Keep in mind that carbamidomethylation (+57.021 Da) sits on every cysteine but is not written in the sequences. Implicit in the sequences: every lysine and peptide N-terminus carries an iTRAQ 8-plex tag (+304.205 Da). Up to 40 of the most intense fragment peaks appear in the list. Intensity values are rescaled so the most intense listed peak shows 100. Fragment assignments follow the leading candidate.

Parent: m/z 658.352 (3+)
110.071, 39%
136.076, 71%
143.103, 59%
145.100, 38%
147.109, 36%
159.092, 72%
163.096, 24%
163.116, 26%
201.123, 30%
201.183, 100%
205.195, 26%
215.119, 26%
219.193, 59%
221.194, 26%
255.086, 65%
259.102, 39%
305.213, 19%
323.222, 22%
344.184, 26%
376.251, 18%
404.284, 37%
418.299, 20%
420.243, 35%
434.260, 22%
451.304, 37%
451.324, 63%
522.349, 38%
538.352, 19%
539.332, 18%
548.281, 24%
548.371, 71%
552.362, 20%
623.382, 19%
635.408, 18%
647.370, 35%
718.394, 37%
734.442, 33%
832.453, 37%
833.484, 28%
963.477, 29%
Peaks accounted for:
136.076 → immonium Y
159.092 → immonium W
305.213 → whole tag
420.243 → b1
451.324 → y1
548.371 → y2
647.370 → b3
718.394 → b4
734.442 → y3
832.453 → b5
963.477 → b6
Top candidate: DQVANMYLWPK
Estimated confidence: very high, 99%
Calculated mass: 1972.0702 Da
Share of listed intensity explained: 34%

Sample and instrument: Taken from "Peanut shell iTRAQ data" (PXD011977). The specimen is from Arachis hypogaea. Recorded for this sample: run type: fraction series; material: shell; extract: high-pH reversed-phase peptide fraction; itraq channels: mixed treatment conditions. The digesting enzyme was trypsin. Acquisition instrument: TripleTOF 5600.